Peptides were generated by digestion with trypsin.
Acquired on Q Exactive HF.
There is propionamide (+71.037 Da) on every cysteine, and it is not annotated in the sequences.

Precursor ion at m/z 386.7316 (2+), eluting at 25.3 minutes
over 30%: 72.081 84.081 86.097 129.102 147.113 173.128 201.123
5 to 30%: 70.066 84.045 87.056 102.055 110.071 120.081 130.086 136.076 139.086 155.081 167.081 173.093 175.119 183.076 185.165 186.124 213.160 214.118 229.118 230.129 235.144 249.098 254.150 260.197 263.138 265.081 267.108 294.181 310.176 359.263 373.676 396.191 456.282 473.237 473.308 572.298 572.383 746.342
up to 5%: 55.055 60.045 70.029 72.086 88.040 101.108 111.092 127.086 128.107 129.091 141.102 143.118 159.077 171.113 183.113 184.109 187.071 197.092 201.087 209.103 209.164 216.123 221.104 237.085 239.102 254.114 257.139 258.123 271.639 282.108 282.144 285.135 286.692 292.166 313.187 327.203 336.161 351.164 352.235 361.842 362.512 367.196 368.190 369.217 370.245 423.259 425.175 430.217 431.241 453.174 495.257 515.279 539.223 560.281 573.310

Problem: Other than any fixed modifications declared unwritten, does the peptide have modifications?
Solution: No.

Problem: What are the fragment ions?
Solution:
m/z 147.11: y1 +K
m/z 260.20: y2 +L
m/z 359.26: y3 +V
m/z 473.31: y4 +N
m/z 286.69: y5 2+ +V
m/z 201.09: b2 +EA
m/z 129.10: y1-H2O
m/z 130.09: y1-NH3
m/z 456.28: y4-NH3
m/z 183.08: b2-H2O
m/z 282.14: b3-H2O
m/z 396.19: b4-H2O
m/z 495.26: b5-H2O
m/z 102.06: a1
m/z 173.09: a2
m/z 313.19: internal VNV
m/z 327.20: internal NVL
m/z 72.08: Imm-V
m/z 84.05: Imm-E-H2O
m/z 84.08: Imm-K-NH3
m/z 86.10: Imm-L/I
m/z 87.06: Imm-N
m/z 101.11: Imm-K

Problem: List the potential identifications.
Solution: EAVNVLK [0.98]

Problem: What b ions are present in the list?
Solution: b2.

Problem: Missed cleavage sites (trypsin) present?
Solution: The peptide contains none.

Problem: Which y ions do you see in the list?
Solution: y1, y2, y3, y4 and y5.

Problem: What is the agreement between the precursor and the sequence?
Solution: The error is -0.5 ppm relative to the theoretical m/z of 386.7318.